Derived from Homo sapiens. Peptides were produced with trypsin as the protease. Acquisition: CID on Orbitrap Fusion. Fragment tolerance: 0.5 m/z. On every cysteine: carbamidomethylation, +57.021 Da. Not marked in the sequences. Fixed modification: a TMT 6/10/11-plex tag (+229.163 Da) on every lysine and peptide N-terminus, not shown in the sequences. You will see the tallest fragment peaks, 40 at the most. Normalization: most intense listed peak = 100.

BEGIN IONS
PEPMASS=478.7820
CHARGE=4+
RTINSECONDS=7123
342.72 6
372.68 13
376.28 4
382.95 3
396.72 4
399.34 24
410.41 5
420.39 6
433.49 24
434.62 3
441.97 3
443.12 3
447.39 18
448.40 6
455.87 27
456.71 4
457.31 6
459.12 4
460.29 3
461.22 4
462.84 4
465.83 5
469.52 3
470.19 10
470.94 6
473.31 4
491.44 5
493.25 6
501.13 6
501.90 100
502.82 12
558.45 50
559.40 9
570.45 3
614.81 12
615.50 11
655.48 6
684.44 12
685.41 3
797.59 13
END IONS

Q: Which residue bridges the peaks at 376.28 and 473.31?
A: The spacing comes out at 97.03. That corresponds to proline (P), residue mass 97.05.

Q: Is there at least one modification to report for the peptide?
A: The answer is no.

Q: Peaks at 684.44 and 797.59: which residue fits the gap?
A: It works out to 113.15, which fits leucine or isoleucine (L/I) (residue mass 113.08).

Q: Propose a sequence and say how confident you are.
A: INLNLIYDHNPK
How sure: 99%
Other possibilities: none in contention

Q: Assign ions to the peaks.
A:
ion	m/z
y7+++	372.68
y1	376.28
b5++	399.34
b6++	455.87
b2	457.31
y2	473.31
y6++	501.90
y7++	558.45
y8++	614.81
b4	684.44
b4 M+1	685.41
b5	797.59

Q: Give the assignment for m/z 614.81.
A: The peak at m/z 614.81 belongs to y8++, i.e. the last 8 residues (LIYDHNPK), charge 2+.